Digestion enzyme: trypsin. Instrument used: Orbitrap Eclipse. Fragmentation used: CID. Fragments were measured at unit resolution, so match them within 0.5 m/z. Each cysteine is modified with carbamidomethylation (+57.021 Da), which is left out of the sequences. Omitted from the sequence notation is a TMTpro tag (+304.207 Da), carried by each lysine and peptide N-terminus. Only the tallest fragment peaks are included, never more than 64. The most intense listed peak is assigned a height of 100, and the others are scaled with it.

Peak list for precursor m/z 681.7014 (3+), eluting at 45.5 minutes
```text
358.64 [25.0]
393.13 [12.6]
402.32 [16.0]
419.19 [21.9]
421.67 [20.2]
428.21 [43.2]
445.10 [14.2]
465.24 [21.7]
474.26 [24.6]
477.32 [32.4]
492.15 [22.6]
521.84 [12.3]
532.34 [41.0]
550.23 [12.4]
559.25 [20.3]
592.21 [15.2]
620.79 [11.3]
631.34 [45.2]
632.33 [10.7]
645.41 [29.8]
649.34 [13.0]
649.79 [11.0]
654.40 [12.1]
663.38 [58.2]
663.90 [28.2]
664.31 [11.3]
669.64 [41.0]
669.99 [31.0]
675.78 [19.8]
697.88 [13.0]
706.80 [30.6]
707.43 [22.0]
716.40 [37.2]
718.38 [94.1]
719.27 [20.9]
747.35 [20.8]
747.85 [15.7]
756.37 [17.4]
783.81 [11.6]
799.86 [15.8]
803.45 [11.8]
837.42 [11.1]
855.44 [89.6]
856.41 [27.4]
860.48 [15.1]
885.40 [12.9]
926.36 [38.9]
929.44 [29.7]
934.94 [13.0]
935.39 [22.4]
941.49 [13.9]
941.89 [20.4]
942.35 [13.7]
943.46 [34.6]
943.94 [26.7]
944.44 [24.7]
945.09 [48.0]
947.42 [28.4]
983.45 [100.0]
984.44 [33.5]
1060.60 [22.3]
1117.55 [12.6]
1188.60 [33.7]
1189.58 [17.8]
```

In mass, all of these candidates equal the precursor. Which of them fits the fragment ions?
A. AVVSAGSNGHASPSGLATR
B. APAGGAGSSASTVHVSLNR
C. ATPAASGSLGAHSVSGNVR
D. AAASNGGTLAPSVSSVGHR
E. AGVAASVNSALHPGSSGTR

C
How many b and y ions match? 1 for A, 2 for B, 28 for C, 2 for D and 7 for E.

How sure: confident
Identified fragments: 445.10 -> y4; 532.34 -> y5; 631.34 -> y6; 718.38 -> y7; 855.44 -> y8; 983.45 -> y10; 592.21 -> y12++; 620.79 -> y13++; 783.81 -> y17++; 477.32 -> b2; 645.41 -> b4; 716.40 -> b5; 803.45 -> b6; 860.48 -> b7; 947.42 -> b8; 1060.60 -> b9; 1117.55 -> b10; 559.25 -> b10++; 1188.60 -> b11; 663.38 -> b12++; 706.80 -> b13++; 756.37 -> b14++; 799.86 -> b15++; 885.40 -> b17++; 934.94 -> b18++; 837.42 -> y8-H2O; 521.84 -> b9-H2O++; 654.40 -> b12-H2O++; 697.88 -> b13-H2O++; 428.21 -> y8++ or y4-NH3; 675.78 -> precursor-H2O+++; 632.33 -> y6 M+1; 719.27 -> y7 M+1; 856.41 -> y8 M+1; 984.44 -> y10 M+1; 1189.58 -> b11 M+1